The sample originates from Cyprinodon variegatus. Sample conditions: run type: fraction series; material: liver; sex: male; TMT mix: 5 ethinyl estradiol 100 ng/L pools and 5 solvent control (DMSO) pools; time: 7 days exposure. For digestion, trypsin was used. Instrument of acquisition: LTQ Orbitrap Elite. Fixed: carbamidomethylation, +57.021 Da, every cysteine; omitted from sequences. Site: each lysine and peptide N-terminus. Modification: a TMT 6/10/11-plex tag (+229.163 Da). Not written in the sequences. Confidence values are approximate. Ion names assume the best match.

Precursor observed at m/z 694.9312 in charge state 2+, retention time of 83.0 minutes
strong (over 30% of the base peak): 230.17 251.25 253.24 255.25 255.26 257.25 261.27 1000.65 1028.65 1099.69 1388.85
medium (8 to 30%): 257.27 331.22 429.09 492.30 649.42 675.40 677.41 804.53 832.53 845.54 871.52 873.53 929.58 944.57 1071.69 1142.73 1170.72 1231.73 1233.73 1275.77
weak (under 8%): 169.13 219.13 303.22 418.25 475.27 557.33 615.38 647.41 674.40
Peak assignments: 219.13 y(2), 557.33 y(6), 331.22 b(1), 418.25 b(2), 475.27 b(3), 832.53 b(4), 929.58 b(5), 1028.65 b(6), 1099.69 b(7), 1170.72 b(8), 303.22 a(1), 804.53 a(4), 1000.65 a(6), 1071.69 a(7), 1142.73 a(8), 1388.85 p, 230.17 cleaved tag
Top hit: TSGKPVAASL
Certainty: very strong, 99%
Modifications: only the fixed ones | Elemental formula: C56[13C]8H111N13[15N]2O18 | Theoretical neutral mass: 1387.8441 Da | Matched intensity: 37% | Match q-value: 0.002